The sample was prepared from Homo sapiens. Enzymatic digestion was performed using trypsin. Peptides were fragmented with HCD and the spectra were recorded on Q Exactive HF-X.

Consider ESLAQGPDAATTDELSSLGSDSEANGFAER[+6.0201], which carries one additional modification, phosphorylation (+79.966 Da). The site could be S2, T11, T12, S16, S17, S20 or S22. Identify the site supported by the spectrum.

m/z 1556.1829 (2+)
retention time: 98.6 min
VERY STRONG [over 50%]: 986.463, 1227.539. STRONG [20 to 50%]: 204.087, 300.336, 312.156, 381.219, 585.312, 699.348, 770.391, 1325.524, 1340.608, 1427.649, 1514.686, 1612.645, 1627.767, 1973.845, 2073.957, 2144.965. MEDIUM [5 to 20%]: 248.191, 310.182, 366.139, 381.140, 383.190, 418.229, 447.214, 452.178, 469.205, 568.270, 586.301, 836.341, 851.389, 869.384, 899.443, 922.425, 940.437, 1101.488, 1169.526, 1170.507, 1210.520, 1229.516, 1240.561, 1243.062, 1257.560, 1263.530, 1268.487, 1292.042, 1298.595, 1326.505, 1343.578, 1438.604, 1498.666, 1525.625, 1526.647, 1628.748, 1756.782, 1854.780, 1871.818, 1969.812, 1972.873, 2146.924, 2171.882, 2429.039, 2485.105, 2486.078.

It is S20, and not S22, that fits y9 at 986.463 and y10 at 1101.488. The observation of y11 at 1268.487, y12 at 1325.524 and y13 at 1438.604 is consistent with S20 and inconsistent with S17. The fragment evidence, y12 at 1325.524, y13 at 1438.604 and y14 at 1525.625, agrees with S20 but not with S16. The modification is placed on S20, which gives ESLAQGPDAATTDELSSLGS[+79.9663]DSEANGFAER[+6.0201].

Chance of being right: 0.99
Ion assignments:
ion	m/z
y2	310.182
y3	381.219
y5	585.312
y6	699.348
y7	770.391
y8	899.443
y9	986.463
y10	1101.488
y11	1268.487
y12	1325.524
y13	1438.604
y14	1525.625
y15	1612.645
y17	1854.780
y18	1969.812
y20	2171.882
y23	2429.039
y24 2+	1263.530
y25 2+	1292.042
b10	940.437
b13	1257.560
y11-H3PO4	1170.507
y12-H3PO4	1227.539
y13-H3PO4	1340.608
y14-H3PO4	1427.649
y15-H3PO4	1514.686
y16-H3PO4	1627.767
y17-H3PO4	1756.782
y18-H3PO4	1871.818
y19-H3PO4	1972.873
y20-H3PO4	2073.957
y21-H3PO4	2144.965
y25-H3PO4	2485.105
y25-H3PO4 2+	1243.062
b3-H2O	312.156
b4-H2O	383.190
b6-H2O	568.270
b9-H2O	851.389
b10-H2O	922.425
b26-H3PO4	2486.078